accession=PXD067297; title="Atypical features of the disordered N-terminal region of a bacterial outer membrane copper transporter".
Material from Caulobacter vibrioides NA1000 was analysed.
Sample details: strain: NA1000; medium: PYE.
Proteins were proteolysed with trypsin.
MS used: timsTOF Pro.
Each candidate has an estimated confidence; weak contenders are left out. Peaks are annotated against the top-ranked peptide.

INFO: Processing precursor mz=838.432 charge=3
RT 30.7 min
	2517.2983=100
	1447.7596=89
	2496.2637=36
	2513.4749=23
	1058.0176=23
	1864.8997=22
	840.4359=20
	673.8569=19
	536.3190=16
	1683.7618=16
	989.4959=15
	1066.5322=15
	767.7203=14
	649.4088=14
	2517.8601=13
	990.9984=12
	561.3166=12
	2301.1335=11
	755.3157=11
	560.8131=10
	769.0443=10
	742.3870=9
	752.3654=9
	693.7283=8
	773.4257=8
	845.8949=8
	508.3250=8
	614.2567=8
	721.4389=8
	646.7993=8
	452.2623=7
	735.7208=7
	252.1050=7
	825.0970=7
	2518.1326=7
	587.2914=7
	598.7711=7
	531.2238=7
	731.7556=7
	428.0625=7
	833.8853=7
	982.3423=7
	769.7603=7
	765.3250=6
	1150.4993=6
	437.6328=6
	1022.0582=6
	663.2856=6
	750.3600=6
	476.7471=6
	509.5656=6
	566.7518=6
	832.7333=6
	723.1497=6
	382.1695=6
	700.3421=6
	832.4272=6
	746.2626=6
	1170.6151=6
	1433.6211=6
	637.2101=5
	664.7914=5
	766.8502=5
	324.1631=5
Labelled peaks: 773.4257 (y7), 560.8131 (y10^2 +HPL), 673.8569 (y12^2 +PE), 1447.7596 (y13 +T), 1864.8997 (y17), 989.4959 (y18^2 +L), 1058.0176 (y19^2 +H), 2301.1335 (y21 +VS), 767.7203 (y21^3), 536.3190 (b5), 649.4088 (b6 +L), 1066.5322 (b10), 508.3250 (a5), 832.4272 (precursor-18^3), 324.1631 (internal VSH), 561.3166 (y10^2 iso1)
Peptide call: LVVSHLAC(cam)ADTPEHPLNATQLAR - 90%
Modified residues: carbamidomethylation on C8
Monoisotopic mass: 2512.2856 Da
Bond coverage: 8 of 22
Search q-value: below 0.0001
Protein match: Alanine racemase (alr, Q9A7Q9)
Species: Caulobacter vibrioides
Precursor neutral mass: 2512.274 Da
Termini: one end was not made by the enzyme
Order taken from the database: L1-V2, V3-S4, A7-D10, P12-E13, H14-L16, N17-R23